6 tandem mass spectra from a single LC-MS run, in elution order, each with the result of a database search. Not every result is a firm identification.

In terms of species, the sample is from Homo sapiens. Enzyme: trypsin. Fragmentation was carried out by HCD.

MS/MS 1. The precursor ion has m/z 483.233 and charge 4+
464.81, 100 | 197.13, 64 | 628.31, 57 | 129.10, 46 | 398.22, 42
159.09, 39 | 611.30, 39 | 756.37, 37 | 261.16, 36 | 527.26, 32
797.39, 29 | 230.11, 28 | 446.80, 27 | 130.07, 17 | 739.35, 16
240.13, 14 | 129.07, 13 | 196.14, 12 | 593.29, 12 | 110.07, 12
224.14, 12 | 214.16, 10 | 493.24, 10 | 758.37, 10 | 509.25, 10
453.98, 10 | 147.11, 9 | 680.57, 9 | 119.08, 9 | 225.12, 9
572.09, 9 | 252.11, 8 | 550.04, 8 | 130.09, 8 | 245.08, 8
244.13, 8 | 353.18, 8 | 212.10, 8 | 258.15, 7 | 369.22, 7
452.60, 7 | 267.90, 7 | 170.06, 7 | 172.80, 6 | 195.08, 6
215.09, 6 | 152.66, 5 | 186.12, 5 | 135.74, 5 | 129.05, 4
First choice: QLEKEWMTQQTEHNK (prob. 0.99)
Modified residues: none
Organism: Homo sapiens
Annotated peaks: 147.11 -> y1; 261.16 -> y2; 398.22 -> y3; 527.26 -> y4; 628.31 -> y5; 756.37 -> y6; 493.24 -> y8^2; 129.10 -> y1-H2O; 130.09 -> y1-NH3; 244.13 -> y2-NH3; 509.25 -> y4-H2O; 739.35 -> y6-NH3; 224.14 -> b2-H2O; 225.12 -> b2-NH3; 353.18 -> b3-H2O; 611.30 -> b5-NH3; 797.39 -> b6-NH3; 214.16 -> a2; 212.10 -> internal TQ-H2O; 230.11 -> internal TQ; 240.13 -> internal EK-H2O; 252.11 -> internal HN; 258.15 -> internal EK; 110.07 -> Imm-H; 159.09 -> Imm-W

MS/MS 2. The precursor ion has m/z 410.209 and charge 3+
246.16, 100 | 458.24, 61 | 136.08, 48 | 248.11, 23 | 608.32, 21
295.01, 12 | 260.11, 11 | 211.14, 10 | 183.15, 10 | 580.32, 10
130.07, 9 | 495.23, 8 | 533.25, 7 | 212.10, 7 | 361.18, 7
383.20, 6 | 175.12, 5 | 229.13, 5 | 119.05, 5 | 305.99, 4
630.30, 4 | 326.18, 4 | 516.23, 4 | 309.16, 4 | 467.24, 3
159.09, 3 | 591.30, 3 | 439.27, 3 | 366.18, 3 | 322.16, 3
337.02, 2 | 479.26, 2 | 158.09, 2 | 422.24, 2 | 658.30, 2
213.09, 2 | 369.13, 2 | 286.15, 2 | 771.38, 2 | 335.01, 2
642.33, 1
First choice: IPPNWYPDAR (prob. 0.99)
Modified residues: none
Organism: Homo sapiens
Annotated peaks: 175.12 -> y1; 246.16 -> y2; 361.18 -> y3; 458.24 -> y4; 211.14 -> b2; 422.24 -> b4; 608.32 -> b5; 771.38 -> b6; 158.09 -> y1-NH3; 229.13 -> y2-NH3; 591.30 -> b5-NH3; 183.15 -> a2; 580.32 -> a5; 212.10 -> internal PN; 213.09 -> internal PD; 309.16 -> internal PPN; 495.23 -> internal PPNW; 658.30 -> internal PPNWY; 136.08 -> Imm-Y; 159.09 -> Imm-W

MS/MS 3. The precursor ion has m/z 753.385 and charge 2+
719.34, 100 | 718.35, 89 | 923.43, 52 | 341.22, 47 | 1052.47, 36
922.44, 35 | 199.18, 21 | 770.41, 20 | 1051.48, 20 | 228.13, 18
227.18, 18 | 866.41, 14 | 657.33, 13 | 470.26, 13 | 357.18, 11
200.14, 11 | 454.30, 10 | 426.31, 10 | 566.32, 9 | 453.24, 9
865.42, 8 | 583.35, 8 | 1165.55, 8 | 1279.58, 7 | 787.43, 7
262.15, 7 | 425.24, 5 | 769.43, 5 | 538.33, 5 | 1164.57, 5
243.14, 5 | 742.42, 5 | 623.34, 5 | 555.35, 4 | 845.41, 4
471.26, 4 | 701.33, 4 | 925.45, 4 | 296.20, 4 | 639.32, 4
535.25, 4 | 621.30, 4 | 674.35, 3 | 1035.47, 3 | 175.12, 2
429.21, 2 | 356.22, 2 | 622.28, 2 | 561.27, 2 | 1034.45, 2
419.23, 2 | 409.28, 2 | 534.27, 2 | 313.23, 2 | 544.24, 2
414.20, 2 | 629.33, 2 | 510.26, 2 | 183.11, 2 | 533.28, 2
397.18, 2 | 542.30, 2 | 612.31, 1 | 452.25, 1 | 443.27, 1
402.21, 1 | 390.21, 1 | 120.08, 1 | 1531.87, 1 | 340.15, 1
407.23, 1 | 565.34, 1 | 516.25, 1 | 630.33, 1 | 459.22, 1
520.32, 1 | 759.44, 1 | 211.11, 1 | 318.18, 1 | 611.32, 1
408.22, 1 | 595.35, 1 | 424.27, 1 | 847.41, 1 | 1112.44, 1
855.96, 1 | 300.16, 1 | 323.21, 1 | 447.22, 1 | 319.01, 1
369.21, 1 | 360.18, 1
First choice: LLNLEGFPSGSQ(deam)SR (prob. 0.98)
Modified residues: deamidation on Q12
Organism: Homo sapiens
Annotated peaks: 175.12 -> y1; 262.15 -> y2; 535.25 -> y5; 622.28 -> y6; 719.34 -> y7; 866.41 -> y8; 923.43 -> y9; 1052.47 -> y10; 1165.55 -> y11; 1279.58 -> y12; 227.18 -> b2; 341.22 -> b3; 454.30 -> b4; 583.35 -> b5; 787.43 -> b7; 701.33 -> y7-H2O; 1034.45 -> y10-H2O; 323.21 -> b3-H2O; 565.34 -> b5-H2O; 566.32 -> b5-NH3; 623.34 -> b6-NH3; 769.43 -> b7-H2O; 770.41 -> b7-NH3; 199.18 -> a2; 313.23 -> a3; 426.31 -> a4; 555.35 -> a5; 759.44 -> a7; 200.14 -> internal LN-CO; 228.13 -> internal LN; 243.14 -> internal LE; 300.16 -> internal LEG; 357.18 -> internal NLE; 414.20 -> internal NLEG; 470.26 -> internal LNLE; 120.08 -> Imm-F

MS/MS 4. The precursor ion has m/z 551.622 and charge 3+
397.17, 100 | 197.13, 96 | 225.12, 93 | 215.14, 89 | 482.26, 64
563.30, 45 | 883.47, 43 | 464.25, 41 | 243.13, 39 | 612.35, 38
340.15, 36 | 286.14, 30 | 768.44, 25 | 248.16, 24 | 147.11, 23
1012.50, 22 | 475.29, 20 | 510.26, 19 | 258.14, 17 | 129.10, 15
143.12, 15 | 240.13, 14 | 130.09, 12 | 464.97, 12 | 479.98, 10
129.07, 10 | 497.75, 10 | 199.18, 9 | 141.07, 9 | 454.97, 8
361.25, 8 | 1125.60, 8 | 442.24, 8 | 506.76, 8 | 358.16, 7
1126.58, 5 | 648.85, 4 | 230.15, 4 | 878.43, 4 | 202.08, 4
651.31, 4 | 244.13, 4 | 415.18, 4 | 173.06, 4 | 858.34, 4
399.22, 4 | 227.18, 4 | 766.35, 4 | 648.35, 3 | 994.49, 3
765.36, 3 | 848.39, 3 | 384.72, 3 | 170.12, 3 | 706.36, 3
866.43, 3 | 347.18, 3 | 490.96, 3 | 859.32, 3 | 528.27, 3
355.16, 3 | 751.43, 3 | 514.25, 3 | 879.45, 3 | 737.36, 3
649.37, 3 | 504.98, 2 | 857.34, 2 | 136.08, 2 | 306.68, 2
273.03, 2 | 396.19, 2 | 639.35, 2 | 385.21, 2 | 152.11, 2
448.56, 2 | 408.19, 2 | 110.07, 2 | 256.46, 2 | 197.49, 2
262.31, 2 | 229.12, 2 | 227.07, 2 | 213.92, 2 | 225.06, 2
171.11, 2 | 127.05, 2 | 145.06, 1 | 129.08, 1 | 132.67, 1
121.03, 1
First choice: ELDGIIQ(deam)DGVHNITK (prob. 0.99)
Modified residues: deamidation on Q7
Organism: Homo sapiens
Annotated peaks: 147.11 -> y1; 248.16 -> y2; 361.25 -> y3; 475.29 -> y4; 612.35 -> y5; 306.68 -> y5^2; 768.44 -> y7; 384.72 -> y7^2; 883.47 -> y8; 442.24 -> y8^2; 1012.50 -> y9; 506.76 -> y9^2; 1125.60 -> y10; 563.30 -> y10^2; 648.35 -> y12^2; 243.13 -> b2; 358.16 -> b3; 415.18 -> b4; 528.27 -> b5; 129.10 -> y1-H2O; 130.09 -> y1-NH3; 230.15 -> y2-H2O; 866.43 -> y8-NH3; 994.49 -> y9-H2O; 497.75 -> y9-H2O^2; 639.35 -> y12-H2O^2; 225.12 -> b2-H2O; 340.15 -> b3-H2O; 397.17 -> b4-H2O; 510.26 -> b5-H2O; 215.14 -> a2; 143.12 -> internal GI-CO; 145.06 -> internal DG-CO; 171.11 -> internal GI; 173.06 -> internal DG; 199.18 -> internal II-CO; 227.18 -> internal II; 229.12 -> internal LD; 286.14 -> internal LDG; 399.22 -> internal LDGI; 110.07 -> Imm-H; 648.85 -> y12^2 M+1

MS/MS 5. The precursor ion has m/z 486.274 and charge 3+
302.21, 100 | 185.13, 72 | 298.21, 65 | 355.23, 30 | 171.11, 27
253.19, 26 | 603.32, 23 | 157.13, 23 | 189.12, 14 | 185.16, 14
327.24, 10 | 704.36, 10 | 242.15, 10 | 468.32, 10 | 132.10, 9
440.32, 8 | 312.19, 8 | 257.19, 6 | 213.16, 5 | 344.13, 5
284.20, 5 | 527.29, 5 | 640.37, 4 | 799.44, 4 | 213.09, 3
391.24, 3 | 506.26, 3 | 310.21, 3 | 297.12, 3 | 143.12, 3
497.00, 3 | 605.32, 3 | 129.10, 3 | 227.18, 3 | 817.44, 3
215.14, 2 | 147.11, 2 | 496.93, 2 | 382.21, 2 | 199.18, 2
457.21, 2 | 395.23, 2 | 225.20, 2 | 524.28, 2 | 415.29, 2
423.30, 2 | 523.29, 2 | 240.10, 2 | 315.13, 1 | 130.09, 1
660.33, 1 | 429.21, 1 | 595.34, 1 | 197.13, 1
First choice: LVQQ(deam)GLLTPDMLK (prob. 0.55) / LVQ(deam)QGLLTPDMLK (prob. 0.35)
The fragments leave the site open.
Organism: Homo sapiens
Annotated peaks under the best match: 147.11 -> y1; 391.24 -> y3; 506.26 -> y4; 603.32 -> y5; 704.36 -> y6; 817.44 -> y7; 213.16 -> b2; 527.29 -> b5; 640.37 -> b6; 129.10 -> y1-H2O; 130.09 -> y1-NH3; 799.44 -> y7-H2O; 185.16 -> a2

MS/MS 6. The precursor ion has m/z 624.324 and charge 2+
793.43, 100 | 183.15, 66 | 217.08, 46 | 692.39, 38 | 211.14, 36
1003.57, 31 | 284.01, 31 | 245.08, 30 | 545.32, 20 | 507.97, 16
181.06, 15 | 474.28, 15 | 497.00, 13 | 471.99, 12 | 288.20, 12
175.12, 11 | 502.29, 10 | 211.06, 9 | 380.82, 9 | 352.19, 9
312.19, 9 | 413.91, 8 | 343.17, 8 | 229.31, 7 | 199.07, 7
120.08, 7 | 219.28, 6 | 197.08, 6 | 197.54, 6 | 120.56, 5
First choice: N(deam)EPLTFAWLR (prob. 0.99)
Modified residues: deamidation on N1
Organism: Homo sapiens
Annotated peaks: 175.12 -> y1; 288.20 -> y2; 474.28 -> y3; 545.32 -> y4; 692.39 -> y5; 793.43 -> y6; 1003.57 -> y8; 502.29 -> y8^2; 245.08 -> b2; 217.08 -> a2; 183.15 -> internal PL-CO; 211.14 -> internal PL; 312.19 -> internal PLT; 120.08 -> Imm-F